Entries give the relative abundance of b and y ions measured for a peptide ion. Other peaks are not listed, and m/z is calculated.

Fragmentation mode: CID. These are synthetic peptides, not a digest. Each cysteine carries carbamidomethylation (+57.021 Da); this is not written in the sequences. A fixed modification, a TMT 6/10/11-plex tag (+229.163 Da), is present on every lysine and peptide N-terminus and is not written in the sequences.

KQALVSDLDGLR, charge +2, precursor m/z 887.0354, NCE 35
	345.224=79 "y3"
	460.251=2 "y4"
	494.277=2 "y9^2+"
	543.358=3 "b6^2+"
	573.336=70 "y5"
	587.428=22 "b1"
	600.871=27 "b7^2+"
	657.413=6 "b8^2+"
	688.362=4 "y6"
	714.927=21 "b9^2+"
	715.487=22 "b2"
	743.438=26 "b10^2+"
	775.394=12 "y7"
	786.524=17 "b3"
	799.980=14 "b11^2+"
	874.463=7 "y8"
	899.608=17 "b4"
	987.547=7 "y9"
	998.676=23 "b5"
	1058.584=12 "y10"
	1085.708=5 "b6"
	1186.643=13 "y11"
	1200.735=100 "b7"
	1313.819=4 "b8"
	1428.846=100 "b9"
	1485.868=3 "b10"
	1598.952=12 "b11"

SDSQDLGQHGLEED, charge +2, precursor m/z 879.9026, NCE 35
	317.202=1 "b1"
	414.180=1 "y7^2+"
	432.229=15 "b2"
	505.214=1 "y4"
	519.261=3 "b3"
	562.235=2 "y5"
	599.289=21 "b9^2+"
	620.776=2 "y11^2+"
	627.799=46 "b10^2+"
	647.320=6 "b4"
	664.292=3 "y12^2+"
	684.341=39 "b11^2+"
	699.294=27 "y6"
	721.805=2 "y13^2+"
	748.863=74 "b12^2+"
	762.347=82 "b5"
	813.384=100 "b13^2+"
	827.353=2 "y7"
	884.374=2 "y8"
	932.452=13 "b7"
	997.458=31 "y9"
	1060.511=50 "b8"
	1112.485=3 "y10"
	1197.570=18 "b9"
	1254.591=2 "b10"
	1327.576=10 "y12"
	1442.603=1 "y13"

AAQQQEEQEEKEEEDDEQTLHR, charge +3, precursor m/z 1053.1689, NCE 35
	301.207=2 "b1"
	312.178=2 "y2"
	372.244=7 "b2"
	425.262=2 "y3"
	500.303=8 "b3"
	526.310=5 "y4"
	571.757=2 "y9^2+"
	628.362=10 "b4"
	636.279=2 "y10^2+"
	654.368=14 "y5"
	756.420=9 "b5"
	783.411=59 "y6"
	879.429=39 "y12^2+"
	885.463=12 "b6"
	898.438=50 "y7"
	943.950=27 "y13^2+"
	1008.500=40 "b13^2+"
	1013.465=18 "y8"
	1014.505=24 "b7"
	1072.501=25 "y15^2+"
	1130.535=93 "b15^2+"
	1137.022=6 "y16^2+"
	1142.507=14 "y9"
	1188.048=100 "b16^2+"
	1201.543=6 "y17^2+"
	1252.569=20 "b17^2+"
	1265.573=4 "y18^2+"
	1271.550=23 "y10"
	1316.599=10 "b18^2+"
	1329.602=6 "y19^2+"
	1367.122=7 "b19^2+"
	1393.631=6 "y20^2+"
	1400.592=22 "y11"
	1423.664=13 "b20^2+"
	1429.150=15 "y21^2+"
	1492.194=45 "b21^2+"
	1757.850=2 "y12"

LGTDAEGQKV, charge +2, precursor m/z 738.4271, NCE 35
	343.254=5 "b1"
	400.276=3 "b2"
	475.344=5 "y2"
	501.323=3 "b3"
	538.793=2 "y8^2+"
	603.403=3 "y3"
	616.350=63 "b4"
	660.424=20 "y4"
	679.888=100 "b9^2+"
	687.387=4 "b5"
	789.467=4 "y5"
	816.430=12 "b6"
	860.504=38 "y6"
	873.452=6 "b7"
	975.531=5 "y7"
	1001.510=4 "b8"
	1076.578=3 "y8"
	1133.600=12 "y9"